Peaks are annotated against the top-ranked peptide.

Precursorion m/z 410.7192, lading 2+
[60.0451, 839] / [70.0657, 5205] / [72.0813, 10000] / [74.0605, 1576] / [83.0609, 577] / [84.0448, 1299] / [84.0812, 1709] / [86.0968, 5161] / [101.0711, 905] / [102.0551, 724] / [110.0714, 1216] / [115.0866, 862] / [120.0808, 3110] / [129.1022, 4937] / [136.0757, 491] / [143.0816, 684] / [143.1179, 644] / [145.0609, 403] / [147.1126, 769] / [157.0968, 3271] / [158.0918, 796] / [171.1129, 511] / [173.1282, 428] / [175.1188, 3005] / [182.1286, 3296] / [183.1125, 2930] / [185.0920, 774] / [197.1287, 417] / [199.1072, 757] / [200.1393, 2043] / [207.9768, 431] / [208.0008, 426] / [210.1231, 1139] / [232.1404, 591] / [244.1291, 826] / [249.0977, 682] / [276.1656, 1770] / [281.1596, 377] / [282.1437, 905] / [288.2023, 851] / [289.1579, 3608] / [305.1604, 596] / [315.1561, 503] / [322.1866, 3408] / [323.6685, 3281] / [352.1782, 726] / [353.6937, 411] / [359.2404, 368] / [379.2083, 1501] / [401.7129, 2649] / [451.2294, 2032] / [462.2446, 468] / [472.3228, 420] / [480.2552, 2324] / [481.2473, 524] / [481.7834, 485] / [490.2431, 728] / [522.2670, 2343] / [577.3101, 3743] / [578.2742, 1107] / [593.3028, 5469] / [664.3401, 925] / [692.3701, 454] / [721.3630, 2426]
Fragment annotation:
60.0451,S immonium
70.0657,P immonium
72.0813,V immonium
74.0605,T immonium
120.0808,F immonium
129.1022,a2
145.0609,int(GS)
157.0968,b2
158.0918,y1-NH3
171.1129,int(PT-CO)
175.1188,y1
185.0920,int(SP)
199.1072,int(PT)
232.1404,y2
244.1291,b3
289.1579,y5++
323.6685,y6-H2O++
352.1782,y7-H2O++
379.2083,y3
401.7129,p-H2O++
462.2446,y4-H2O
480.2552,y4
577.3101,y5
664.3401,y6
721.3630,y7
Possible sequences:
  VGSPTFGR	firm, 99%
Modifications: none
Elemental formula: C36H57N11O11
Calculated monoisotopic mass: 819.4239 Da
Share of listed intensity explained: 54%
Bonds covered: 7 of 7
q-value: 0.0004
Source protein: dTDP-4-dehydrorhamnose 3,5-epimerase (RAM_40920, A0A9R0P5F6)
Position in protein: 90-97
Stretches of unproven order: none

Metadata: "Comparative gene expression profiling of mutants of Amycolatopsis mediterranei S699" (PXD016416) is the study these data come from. Sample organism: Amycolatopsis mediterranei S699. Cells lysed in SDS/DTT buffer with heat-freeze cycles and bead beating, acetone/TCA precipitation, trypsin digestion (in-solution or in-gel), nanoLC C18 reversed-phase with data-dependent MS/MS on an Orbitrap. Recorded for this sample: material: cells. Proteins were subjected to digestion with trypsin. Source instrument: Q Exactive.